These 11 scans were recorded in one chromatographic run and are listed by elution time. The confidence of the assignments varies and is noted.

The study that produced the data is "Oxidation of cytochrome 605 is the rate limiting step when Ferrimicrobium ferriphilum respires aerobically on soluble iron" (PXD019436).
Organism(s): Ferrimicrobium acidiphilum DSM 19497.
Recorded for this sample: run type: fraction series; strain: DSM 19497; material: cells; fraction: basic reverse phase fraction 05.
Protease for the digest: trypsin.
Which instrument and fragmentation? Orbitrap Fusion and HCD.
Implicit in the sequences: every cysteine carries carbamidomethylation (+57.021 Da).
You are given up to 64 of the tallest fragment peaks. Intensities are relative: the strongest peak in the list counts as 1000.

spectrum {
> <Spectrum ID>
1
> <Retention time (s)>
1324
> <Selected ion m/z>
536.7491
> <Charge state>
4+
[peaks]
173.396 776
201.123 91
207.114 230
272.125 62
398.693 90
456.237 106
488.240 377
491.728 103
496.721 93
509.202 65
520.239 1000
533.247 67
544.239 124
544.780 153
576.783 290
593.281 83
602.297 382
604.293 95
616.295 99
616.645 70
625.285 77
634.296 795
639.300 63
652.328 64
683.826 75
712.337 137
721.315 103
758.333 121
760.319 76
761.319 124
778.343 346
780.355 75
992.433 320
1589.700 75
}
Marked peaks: {"a2": 207.114, "int. GVD": 272.125, "y6^2": 398.693, "y9-64^2": 488.240, "y8^2": 491.728, "b9^2": 496.721, "y9^2": 520.239, "y10-64^2": 544.780, "y10^2": 576.783, "y11-64^2": 602.297, "y11-18^2": 625.285, "y11^2": 634.296, "y12^2": 683.826, "y13^2": 712.337, "b6": 721.315, "b7-18": 760.319, "b7-17": 761.319, "b7": 778.343, "b9": 992.433}
ID: SFKDNEGVDLGADKM[Oxidation]AM[Oxidation]QR
Estimated confidence: 0.90

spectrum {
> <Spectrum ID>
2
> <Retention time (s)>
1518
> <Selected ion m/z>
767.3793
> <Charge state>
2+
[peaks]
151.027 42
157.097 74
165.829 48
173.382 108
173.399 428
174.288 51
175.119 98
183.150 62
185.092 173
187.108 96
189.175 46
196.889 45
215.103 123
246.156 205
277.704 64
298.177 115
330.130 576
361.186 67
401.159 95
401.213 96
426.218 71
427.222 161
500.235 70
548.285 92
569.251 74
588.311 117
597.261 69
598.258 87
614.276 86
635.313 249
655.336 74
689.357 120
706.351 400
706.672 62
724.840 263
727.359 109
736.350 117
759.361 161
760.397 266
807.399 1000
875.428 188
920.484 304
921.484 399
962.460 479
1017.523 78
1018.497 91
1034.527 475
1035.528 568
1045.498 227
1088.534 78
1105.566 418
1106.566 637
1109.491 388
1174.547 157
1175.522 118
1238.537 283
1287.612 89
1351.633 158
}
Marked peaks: {"y1": 175.119, "a2": 187.108, "b2": 215.103, "b3": 330.130, "b5": 500.235, "y5": 548.285, "b6-17": 597.261, "b6": 614.276, "y6": 635.313, "y7": 706.351, "b7": 727.359, "y8": 807.399, "y9": 920.484, "y10": 1034.527, "y10 iso1": 1035.528, "y11-17": 1088.534, "y11": 1105.566}
ID: VDDVANLTASSASQR
Estimated confidence: 0.99

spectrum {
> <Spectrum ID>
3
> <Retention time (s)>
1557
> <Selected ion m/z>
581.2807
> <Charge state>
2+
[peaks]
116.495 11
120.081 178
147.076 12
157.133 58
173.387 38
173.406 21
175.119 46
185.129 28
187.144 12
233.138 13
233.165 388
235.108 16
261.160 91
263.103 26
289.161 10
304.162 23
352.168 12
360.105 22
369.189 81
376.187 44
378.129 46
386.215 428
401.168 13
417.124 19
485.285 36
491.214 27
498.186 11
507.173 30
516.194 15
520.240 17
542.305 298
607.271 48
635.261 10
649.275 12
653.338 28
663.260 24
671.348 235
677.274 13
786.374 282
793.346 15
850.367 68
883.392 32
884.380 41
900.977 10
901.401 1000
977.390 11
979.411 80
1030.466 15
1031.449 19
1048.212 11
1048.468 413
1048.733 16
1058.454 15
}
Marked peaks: {"imm. F": 120.081, "y1": 175.119, "a2": 233.165, "int. FD-28": 235.108, "b2": 261.160, "int. FD": 263.103, "y2": 289.161, "int. DDE": 360.105, "y3-17": 369.189, "b3": 376.187, "int. FDD": 378.129, "y3": 386.215, "int. DEGV": 401.168, "int. DDEG": 417.124, "y4": 485.285, "b4": 491.214, "int. FDDE": 507.173, "y5": 542.305, "y6-18": 653.338, "y6": 671.348, "b6": 677.274, "y7": 786.374, "y8-18": 883.392, "y8-17": 884.380, "y8": 901.401, "y9-18": 1030.466, "y9-17": 1031.449, "y9": 1048.468}
ID: IFDDEGVPNR
Estimated confidence: 0.99
Probably mixed in: AIEGWSTDER [z=2] - b2 185.129, y2 304.162, y4 520.240, y5 607.271, y6 793.346, y7 850.367, y8 979.411

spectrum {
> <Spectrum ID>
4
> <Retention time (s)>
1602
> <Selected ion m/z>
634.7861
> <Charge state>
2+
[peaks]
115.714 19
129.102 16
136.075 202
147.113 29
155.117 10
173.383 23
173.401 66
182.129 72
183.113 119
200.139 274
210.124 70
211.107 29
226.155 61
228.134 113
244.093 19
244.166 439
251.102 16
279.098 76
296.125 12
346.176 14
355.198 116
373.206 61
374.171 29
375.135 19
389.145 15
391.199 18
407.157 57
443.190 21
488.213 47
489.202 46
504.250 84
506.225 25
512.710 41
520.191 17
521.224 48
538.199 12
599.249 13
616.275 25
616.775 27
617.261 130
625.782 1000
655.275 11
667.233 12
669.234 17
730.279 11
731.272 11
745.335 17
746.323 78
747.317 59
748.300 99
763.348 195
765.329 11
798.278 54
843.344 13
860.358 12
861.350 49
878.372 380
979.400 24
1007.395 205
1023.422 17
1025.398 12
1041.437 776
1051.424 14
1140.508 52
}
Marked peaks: {"y1-18": 129.102, "imm. Y": 136.075, "y1": 147.113, "a2": 200.139, "b2-18": 210.124, "b2-17": 211.107, "y2-18": 226.155, "b2": 228.134, "int. DQ": 244.093, "y2": 244.166, "int. YD-28": 251.102, "int. YD": 279.098, "y3-18": 355.198, "y3": 373.206, "b3-17": 374.171, "int. DQM": 375.135, "b3": 391.199, "int. YDQ": 407.157, "b4-18": 488.213, "b4-17": 489.202, "y4": 504.250, "b4": 506.225, "y8-17^2": 512.710, "int. QMME": 520.191, "y8^2": 521.224, "int. YDQM": 538.199, "b5-18": 616.275, "b5-17": 617.261, "precursor-18^2": 625.782, "y6-18": 745.335, "y6-17": 746.323, "b6-18": 747.317, "b6-17": 748.300, "y6": 763.348, "b6": 765.329, "y7-18": 860.358, "y7-17": 861.350, "y7": 878.372, "b8-18": 1007.395, "y8-18": 1023.422, "b8": 1025.398, "y8": 1041.437, "y9": 1140.508}
ID: QVYDQMMEPK
Estimated confidence: 0.99

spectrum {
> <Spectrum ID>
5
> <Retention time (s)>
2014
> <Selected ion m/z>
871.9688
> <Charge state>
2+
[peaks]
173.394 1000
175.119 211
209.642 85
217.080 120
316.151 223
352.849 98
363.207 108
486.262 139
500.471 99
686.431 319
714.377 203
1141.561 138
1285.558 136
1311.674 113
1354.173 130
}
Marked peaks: {"y1": 175.119, "b2": 217.080, "b3": 316.151, "b5": 486.262, "y5": 686.431, "b7": 714.377, "y11-17": 1311.674}
ID: SEVVAVEVEDLEIRR
Estimated confidence: 0.90

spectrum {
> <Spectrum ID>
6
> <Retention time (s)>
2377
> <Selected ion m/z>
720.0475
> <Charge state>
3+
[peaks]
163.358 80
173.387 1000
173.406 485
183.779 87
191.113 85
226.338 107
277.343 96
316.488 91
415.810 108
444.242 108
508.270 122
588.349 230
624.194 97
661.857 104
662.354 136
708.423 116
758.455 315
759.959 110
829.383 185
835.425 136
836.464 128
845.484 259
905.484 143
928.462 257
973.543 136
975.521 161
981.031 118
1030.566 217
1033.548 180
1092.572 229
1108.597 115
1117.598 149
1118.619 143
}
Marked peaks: {"y6": 588.349, "y8": 758.455, "b8": 829.383, "y19^2": 836.464, "y9": 845.484, "b9": 928.462, "y11": 973.543, "y12": 1030.566, "y13": 1117.598}
ID: MNIQGDVAVISGGASGLGLATAR
Estimated confidence: 0.90

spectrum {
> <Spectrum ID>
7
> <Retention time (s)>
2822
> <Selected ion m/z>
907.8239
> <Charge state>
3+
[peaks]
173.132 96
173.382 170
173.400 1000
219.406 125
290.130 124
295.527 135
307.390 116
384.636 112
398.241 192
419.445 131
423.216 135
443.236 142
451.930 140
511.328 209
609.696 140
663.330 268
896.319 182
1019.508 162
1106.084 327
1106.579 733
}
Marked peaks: {"b4": 398.241, "y4": 443.236, "b5": 511.328, "y6": 663.330, "y10": 1019.508, "y23^2": 1106.084, "y23^2 iso1": 1106.579}
ID: LNVAIPPSSSPSILGVLGGDLAGYPNGR
Estimated confidence: 0.60

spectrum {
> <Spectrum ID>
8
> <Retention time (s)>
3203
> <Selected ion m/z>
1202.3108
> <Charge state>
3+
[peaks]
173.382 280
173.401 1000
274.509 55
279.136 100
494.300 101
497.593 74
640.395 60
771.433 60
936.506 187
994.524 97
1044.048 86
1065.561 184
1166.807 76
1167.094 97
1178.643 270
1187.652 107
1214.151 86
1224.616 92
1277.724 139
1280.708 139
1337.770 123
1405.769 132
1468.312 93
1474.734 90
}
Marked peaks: {"y4": 494.300, "y9": 936.506, "b20^2": 1044.048, "y10": 1065.561, "y11": 1178.643, "y22^2": 1187.652, "b23^2": 1214.151, "y12": 1277.724, "y24^2": 1280.708, "y13": 1405.769, "b14": 1474.734}
ID: VDDGTALM[Oxidation]LLSVSRPVSTEVIQVLESNAGIIYAK
Estimated confidence: 0.90

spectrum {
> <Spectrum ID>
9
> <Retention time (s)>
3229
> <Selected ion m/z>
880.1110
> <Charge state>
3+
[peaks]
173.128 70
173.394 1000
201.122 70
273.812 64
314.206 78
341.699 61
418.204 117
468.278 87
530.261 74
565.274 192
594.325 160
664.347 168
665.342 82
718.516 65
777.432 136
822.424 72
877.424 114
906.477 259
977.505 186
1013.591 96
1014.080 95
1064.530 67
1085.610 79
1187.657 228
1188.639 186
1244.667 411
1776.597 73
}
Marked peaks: {"a2": 173.128, "b2": 201.122, "b3": 314.206, "y4": 418.204, "b5-18": 468.278, "y5": 565.274, "y11^2": 594.325, "y6": 664.347, "y7": 777.432, "y8": 906.477, "y9": 977.505, "y11": 1187.657, "y12": 1244.667}
ID: SLITAVDSNSCFVGPLAELVFGADR
Estimated confidence: 0.90

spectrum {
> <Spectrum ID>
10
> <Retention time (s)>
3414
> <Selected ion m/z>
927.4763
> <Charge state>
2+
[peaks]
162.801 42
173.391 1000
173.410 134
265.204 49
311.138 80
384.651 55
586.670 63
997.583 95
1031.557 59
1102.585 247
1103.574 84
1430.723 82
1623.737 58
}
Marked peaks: {"b2": 311.138, "y8": 1031.557, "y9": 1102.585, "y12": 1430.723}
ID: YFLDNVASWILELDR
Estimated confidence: 0.90

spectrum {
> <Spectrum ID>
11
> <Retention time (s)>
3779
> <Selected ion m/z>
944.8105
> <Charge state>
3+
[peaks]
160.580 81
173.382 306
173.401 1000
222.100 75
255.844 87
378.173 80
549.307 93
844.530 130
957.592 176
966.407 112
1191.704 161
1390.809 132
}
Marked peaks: {"y7": 844.530, "y8": 957.592, "b8": 966.407, "y10": 1191.704, "y13": 1390.809}
ID: FGEM[Oxidation]EVWALEAYGAAYALQELLTIK
Estimated confidence: 0.60